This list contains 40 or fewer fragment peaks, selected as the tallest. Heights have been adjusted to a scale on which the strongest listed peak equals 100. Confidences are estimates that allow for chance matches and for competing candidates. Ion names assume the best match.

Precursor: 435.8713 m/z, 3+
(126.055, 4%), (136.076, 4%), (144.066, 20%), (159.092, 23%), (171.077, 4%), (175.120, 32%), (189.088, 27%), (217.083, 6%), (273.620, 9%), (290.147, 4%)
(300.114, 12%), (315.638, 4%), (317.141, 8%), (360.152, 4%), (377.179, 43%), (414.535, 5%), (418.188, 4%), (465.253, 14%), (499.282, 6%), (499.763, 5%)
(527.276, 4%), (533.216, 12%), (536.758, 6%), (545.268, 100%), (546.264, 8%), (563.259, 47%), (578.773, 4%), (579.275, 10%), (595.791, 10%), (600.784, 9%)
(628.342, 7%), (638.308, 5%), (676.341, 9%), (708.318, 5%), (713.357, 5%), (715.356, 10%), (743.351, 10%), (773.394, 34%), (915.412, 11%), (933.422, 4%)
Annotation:
y1 175.120
y2 290.147
y3 377.179
y4 563.259
y5 676.341
y6 773.394
y7++ 465.253
y8++ 545.268
y9++ 595.791
b2 217.083
b4 533.216
b5++ 315.638
b6 743.351
y3-NH3 360.152
y4-NH3++ 273.620
y8-NH3++ 536.758
a2 189.088
a6 715.356
int. C(cam)R 317.141
int. TC(cam)R 418.188
int. C(cam)RPL 527.276
W immonium 159.092
Potential peptides:
* DTC(cam)RPLWSDR 0.99
Mods: carbamidomethylation on C3; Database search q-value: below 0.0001; Neutral mass: 1304.592 Da

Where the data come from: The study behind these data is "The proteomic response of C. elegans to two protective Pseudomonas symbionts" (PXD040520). The sample material stems from Caenorhabditis elegans. Experimental condition: material: whole body; genotype: wild type; treatment: Escherichia coli OP50 (control); time: 12 h post L4 (young adult); medium: peptone-free medium plates. Protease for the digest: trypsin. The fragmentation method was HCD, and the measurements were made on Orbitrap Fusion Lumos.